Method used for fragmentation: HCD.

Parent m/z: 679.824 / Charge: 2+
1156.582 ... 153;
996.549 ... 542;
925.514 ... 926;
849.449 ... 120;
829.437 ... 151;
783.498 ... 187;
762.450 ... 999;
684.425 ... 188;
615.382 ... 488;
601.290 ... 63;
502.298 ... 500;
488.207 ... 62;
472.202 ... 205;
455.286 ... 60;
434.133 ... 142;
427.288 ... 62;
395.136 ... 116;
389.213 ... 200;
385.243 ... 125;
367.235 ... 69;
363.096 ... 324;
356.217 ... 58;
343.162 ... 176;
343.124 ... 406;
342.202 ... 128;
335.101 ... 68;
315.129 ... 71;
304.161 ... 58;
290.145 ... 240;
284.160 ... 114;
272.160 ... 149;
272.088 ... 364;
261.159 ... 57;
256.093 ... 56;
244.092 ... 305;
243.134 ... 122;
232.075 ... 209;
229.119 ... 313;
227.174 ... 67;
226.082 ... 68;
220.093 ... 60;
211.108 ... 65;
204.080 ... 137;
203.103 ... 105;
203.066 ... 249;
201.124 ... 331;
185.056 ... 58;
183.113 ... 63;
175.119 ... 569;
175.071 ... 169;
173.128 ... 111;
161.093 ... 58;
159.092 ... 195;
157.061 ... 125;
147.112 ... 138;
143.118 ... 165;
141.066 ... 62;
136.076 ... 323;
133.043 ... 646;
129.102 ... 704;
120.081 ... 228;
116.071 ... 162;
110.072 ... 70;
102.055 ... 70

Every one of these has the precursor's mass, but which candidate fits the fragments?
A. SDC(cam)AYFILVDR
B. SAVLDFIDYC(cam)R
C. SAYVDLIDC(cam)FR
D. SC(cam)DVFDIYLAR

A
Tally of matched b and y ions: 12 for A, 1 for B, 1 for C and 3 for D.

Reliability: confident
Annotation:
* 762.45 = y6
* 925.51 = y7
* 133.04 = imm. C(cam)
* 175.12 = y1
* 996.55 = y8
* 502.30 = y4
* 615.38 = y5
* 363.10 = b3
* 136.08 = imm. Y
* 203.07 = b2
* 290.15 = y2
* 120.08 = imm. F
* 232.08 = internal C(cam)A
* 389.21 = y3
* 175.07 = a2
* 1156.58 = y9
* 434.13 = b4
* 204.08 = internal C(cam)A-CO
* 395.14 = internal C(cam)AY
* 335.10 = a3
* 227.17 = internal IL
* 185.06 = b2-H2O
* 261.16 = internal FI